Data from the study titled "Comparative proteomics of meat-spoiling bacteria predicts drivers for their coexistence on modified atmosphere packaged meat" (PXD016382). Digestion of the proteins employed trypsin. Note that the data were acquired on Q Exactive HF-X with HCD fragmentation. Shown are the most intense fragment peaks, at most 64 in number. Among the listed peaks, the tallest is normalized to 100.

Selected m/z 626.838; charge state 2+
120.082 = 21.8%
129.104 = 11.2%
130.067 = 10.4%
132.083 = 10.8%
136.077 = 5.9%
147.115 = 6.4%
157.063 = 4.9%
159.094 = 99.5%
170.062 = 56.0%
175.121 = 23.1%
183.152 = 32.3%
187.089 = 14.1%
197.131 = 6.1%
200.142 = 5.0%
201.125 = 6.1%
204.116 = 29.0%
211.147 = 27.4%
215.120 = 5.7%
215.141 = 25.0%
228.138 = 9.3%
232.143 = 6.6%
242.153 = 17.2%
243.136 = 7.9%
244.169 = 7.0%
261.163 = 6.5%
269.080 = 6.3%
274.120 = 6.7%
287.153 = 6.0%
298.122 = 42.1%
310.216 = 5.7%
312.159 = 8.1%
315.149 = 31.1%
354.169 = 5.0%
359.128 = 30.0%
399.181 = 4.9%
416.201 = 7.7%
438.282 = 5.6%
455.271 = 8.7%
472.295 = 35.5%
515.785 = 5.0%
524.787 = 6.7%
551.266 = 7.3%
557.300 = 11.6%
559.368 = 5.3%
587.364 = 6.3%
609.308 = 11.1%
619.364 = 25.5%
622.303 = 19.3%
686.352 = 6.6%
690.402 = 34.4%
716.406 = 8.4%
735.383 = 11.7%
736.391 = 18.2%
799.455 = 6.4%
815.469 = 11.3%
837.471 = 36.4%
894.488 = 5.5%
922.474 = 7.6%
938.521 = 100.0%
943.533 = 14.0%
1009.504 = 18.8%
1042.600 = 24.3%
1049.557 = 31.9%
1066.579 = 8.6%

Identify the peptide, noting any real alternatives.
WQTFAFPTVR
Posterior probability: 99%

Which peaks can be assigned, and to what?
m/z 120.082: imm. F
m/z 159.094: imm. W
m/z 175.121: y1
m/z 201.125: int TV
m/z 287.153: a2
m/z 298.122: b2-NH3
m/z 315.149: b2
m/z 416.201: b3
m/z 455.271: y4-NH3
m/z 472.295: y4
m/z 524.787: y9-H2O^2
m/z 619.364: y5
m/z 690.402: y6
m/z 837.471: y7
m/z 938.521: y8
m/z 1049.557: y9-NH3
m/z 1066.579: y9

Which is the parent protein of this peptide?
Glucokinase (KII88_01100, A0AB35FXH4, Leuconostoc gelidum), residues 285 to 294; the same sequence is also encoded elsewhere (other genes: 3).

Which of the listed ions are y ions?
y1, y4, y5, y6, y7, y8 and y9.